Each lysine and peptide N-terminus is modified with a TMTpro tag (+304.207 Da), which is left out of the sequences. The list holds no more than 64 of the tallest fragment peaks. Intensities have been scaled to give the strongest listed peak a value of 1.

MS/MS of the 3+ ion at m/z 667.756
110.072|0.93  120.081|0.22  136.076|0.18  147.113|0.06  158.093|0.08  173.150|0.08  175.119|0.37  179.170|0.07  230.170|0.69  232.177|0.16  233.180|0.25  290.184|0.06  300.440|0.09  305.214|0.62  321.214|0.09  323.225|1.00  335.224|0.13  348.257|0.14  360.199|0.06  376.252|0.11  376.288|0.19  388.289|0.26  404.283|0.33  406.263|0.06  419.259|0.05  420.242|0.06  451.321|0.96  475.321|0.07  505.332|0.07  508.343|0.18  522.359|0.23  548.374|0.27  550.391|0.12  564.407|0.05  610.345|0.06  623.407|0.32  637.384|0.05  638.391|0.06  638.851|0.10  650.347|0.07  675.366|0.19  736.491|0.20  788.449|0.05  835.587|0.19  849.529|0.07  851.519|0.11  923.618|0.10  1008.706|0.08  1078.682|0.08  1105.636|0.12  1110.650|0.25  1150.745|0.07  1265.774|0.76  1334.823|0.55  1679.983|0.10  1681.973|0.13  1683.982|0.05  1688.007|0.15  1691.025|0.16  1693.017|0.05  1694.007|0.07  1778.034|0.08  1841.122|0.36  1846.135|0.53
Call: VKSLNDITAK, 99%
Species: Homo sapiens; Neutral mass: 2000.246 Da; Stretches of unproven order: K2-S3, L4-N5
Assignments:
ion	m/z
intact tag	305.214
a1	376.288
b1	404.283
y1	451.321
y2-NH3	505.332
y2	522.359
y3	623.407
y4	736.491
y5	851.519
b3	923.618
b5	1150.745
b6	1265.774

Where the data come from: The sample was sourced from Homo sapiens. Cleavage enzyme: trypsin. Which instrument? Q Exactive HF-X. The peak lists were processed by MaxQuant, which moves fragments of known charge to their 1+ m/z.